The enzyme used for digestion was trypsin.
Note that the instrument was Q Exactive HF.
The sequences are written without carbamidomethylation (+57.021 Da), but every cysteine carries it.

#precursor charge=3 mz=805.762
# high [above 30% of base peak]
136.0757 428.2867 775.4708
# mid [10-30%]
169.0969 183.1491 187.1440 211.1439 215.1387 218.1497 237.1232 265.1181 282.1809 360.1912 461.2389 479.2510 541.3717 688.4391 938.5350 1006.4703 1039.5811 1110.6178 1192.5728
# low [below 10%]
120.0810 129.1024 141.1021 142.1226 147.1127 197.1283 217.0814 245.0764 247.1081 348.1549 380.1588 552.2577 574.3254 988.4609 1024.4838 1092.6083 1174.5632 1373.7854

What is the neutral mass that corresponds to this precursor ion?
Take the m/z, subtract 1.00728, multiply what remains by 3, and you get 2414.264 Da.

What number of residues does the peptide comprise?
Number of residues: 22.

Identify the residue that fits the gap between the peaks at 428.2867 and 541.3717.
The observed gap, 113.0850, agrees with the residue mass of leucine or isoleucine (L/I), 113.0841.

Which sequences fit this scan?
ITYTLTDESPALATYSFLPIAK - confident, 99%

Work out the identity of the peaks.
147.1127 is y1, 218.1497 is y2, 428.2867 is y4, 541.3717 is y5, 688.4391 is y6, 775.4708 is y7, 938.5350 is y8, 1039.5811 is y9, 1110.6178 is y10, 215.1387 is b2, 479.2510 is b4, 1024.4838 is b9, 1192.5728 is b11, 129.1024 is y1-H2O, 1092.6083 is y10-H2O, 1373.7854 is y13-H2O, 197.1283 is b2-H2O, 360.1912 is b3-H2O, 461.2389 is b4-H2O, 574.3254 is b5-H2O, 1006.4703 is b9-H2O, 1174.5632 is b11-H2O, 187.1440 is a2, 141.1021 is int. PA-CO, 169.0969 is int. PA, 183.1491 is int. LP-CO, 211.1439 is int. LP, 217.0814 is int. TD, 237.1232 is int. TY-CO, 245.0764 is int. DE, 247.1081 is int. TY-H2O, 265.1181 is int. TY, 282.1809 is int. PAL, 120.0810 is Imm-F, 136.0757 is Imm-Y

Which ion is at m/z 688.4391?
The ion y6 accounts for m/z 688.4391: the last 6 residues (FLPIAK), charge 1+.

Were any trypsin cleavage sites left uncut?
No site was missed.